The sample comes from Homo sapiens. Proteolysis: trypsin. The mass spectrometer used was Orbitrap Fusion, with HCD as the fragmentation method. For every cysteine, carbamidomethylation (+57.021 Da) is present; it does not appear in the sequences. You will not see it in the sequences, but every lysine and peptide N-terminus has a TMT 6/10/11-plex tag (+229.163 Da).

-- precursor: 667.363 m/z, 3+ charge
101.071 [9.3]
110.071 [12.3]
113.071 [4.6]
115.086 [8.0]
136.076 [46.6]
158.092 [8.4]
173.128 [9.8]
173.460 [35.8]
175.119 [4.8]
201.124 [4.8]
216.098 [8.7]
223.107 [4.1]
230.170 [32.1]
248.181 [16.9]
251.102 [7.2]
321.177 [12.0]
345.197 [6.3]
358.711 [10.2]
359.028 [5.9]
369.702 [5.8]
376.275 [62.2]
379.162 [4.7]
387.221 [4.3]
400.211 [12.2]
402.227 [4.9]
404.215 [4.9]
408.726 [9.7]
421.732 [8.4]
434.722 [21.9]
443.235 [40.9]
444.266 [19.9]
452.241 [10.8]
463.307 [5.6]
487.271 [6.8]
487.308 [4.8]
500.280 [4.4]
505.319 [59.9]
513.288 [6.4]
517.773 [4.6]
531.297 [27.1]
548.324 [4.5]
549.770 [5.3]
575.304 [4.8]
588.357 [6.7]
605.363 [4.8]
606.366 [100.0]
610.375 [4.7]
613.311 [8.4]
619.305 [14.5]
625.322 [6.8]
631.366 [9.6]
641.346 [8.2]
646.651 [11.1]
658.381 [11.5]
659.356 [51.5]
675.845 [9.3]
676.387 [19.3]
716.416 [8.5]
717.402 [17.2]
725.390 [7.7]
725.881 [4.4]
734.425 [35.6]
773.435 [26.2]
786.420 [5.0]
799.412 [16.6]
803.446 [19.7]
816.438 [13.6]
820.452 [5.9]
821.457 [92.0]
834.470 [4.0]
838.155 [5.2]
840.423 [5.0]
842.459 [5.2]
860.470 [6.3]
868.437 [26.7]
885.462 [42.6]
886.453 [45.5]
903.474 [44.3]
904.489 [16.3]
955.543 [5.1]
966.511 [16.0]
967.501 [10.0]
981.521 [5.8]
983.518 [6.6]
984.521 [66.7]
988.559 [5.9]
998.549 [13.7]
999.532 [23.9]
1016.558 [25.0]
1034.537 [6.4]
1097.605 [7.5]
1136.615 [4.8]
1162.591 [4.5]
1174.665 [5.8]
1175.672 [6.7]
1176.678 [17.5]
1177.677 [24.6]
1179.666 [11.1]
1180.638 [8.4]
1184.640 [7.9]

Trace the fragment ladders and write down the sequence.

Given a precursor m/z of 667.363 and a charge of 3+, the neutral mass equals 1999.067 Da.

y-ion series, C-terminus onward, starting at 19.018 (water plus a proton):
y1 376.275: +357.257 = K(+229.16)
y2 505.319: +129.044 = E
y3 606.366: +101.047 = T
y4 734.425: +128.059 = Q
y5 821.457: +87.032 = S
y6 984.521: +163.064 = Y
y7 1097.605: +113.084 = L/I
y8 1184.640: +87.035 = S
Taking the last y ion from MH+ leaves 815.43 = an open gap

From the N-terminus, the b series, with one proton (1.007) as its origin:
b1 345.197: +344.190 = D with the terminal +229.16
b2 444.266: +99.069 = V
b3 531.297: +87.031 = S
b4 659.356: +128.059 = Q
b5 816.438: +157.082 = R(+0.98)
b6 903.474: +87.036 = S
b7 1016.558: +113.084 = L/I

The matching sequence is DVSQR(+0.98)SIYSQTEK, which has a calculated mass of 1999.063 Da. The ladders do not distinguish L from I.

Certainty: 90%
Explained peaks: y3 at 606.366 | y5 at 821.457 | y6 at 984.521 | y1 at 376.275 | y2 at 505.319 | b4 at 659.356 | immonium Y at 136.076 | b6-NH3 at 886.453 | b6 at 903.474 | b6-H2O at 885.462 | b6-H2O^2 at 443.235 | y4 at 734.425 | tag ion at 230.170 | b3 at 531.297 | b7 at 1016.558 | b7-NH3 at 999.532 | b2 at 444.266 | y5-H2O at 803.446 | y4-NH3 at 717.402 | b5-NH3 at 799.412 | y6-H2O at 966.511 | b7-H2O at 998.549 | b5 at 816.438 | b5-NH3^2 at 400.211 | b6^2 at 452.241 | y4-H2O^2 at 358.711 | y6-NH3 at 967.501 | int(SI-CO) at 173.128 | b5^2 at 408.726 | a4 at 631.366 | immonium Q at 101.071 | int(SQ) at 216.098 | y4-H2O at 716.416 | b4-H2O at 641.346 | y8 at 1184.640 | y7 at 1097.605 | int(YS) at 251.102 | b9-NH3^2 at 625.322 | y3-H2O at 588.357 | b3-H2O at 513.288 | b1 at 345.197 | a7 at 988.559 | y5-H2O^2 at 402.227 | y2-H2O at 487.308 | int(SI) at 201.124 | int(YSQ) at 379.162 | b8-NH3 at 1162.591 | int(YS-CO) at 223.107